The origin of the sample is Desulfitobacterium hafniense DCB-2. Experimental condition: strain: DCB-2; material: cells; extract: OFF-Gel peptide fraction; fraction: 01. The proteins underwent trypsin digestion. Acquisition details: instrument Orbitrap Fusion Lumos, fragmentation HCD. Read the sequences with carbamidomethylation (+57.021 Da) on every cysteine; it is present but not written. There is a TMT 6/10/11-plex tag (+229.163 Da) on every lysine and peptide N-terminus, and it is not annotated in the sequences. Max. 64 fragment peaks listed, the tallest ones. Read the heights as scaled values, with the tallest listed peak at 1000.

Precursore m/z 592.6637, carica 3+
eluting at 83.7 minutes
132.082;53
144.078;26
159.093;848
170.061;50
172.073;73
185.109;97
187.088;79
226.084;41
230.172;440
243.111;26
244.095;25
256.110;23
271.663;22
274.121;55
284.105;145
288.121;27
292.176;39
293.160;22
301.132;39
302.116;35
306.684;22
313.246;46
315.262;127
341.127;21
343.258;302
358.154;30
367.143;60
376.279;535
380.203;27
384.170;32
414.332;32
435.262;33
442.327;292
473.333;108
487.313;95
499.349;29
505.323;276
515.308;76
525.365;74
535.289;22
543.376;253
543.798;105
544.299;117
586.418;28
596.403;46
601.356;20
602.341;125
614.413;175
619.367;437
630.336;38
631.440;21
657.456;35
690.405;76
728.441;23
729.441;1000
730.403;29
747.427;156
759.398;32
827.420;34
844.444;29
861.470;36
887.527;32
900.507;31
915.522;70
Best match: IVTADWNGANEK
Match confidence: very strong
Mods: only the fixed ones
Theoretical neutral mass: 1774.9619 Da
Mass error: +4.1 ppm
Share of listed intensity explained: 80%
Bonds covered: 11 of 11
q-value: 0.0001
Protein match: Major membrane immunogen, membrane-anchored lipoprotein (Dhaf_1503, B8FP30)
Protein positions: 72-83
Protein's organism: Desulfitobacterium hafniense
Precursor neutral mass: 1774.969 Da
Annotated peaks: 729.441 b5 | 159.093 W immonium | 376.279 y1 | 230.172 cleaved tag | 619.367 y3 | 343.258 b1 | 442.327 b2 | 505.323 y2 | 543.376 b3 | 614.413 b4 | 747.427 y5 | 315.262 a1 | 602.341 y3-NH3 | 487.313 y2-H2O | 690.405 y4 | 525.365 b3-H2O | 172.073 int(NG) | 915.522 b6 | 274.121 int(DW-CO) | 596.403 b4-H2O | 226.084 int(NE-H2O) | 301.132 int(WN) | 861.470 y6 | 302.116 int(DW) | 887.527 a6 | 414.332 a2 | 358.154 int(WNG) | 730.403 y5-NH3 | 844.444 y6-NH3 | 586.418 a4 | 288.121 int(TAD) | 243.111 int(NGA) | 144.078 int(NG-CO) | 244.095 int(NE) | 601.356 y3-H2O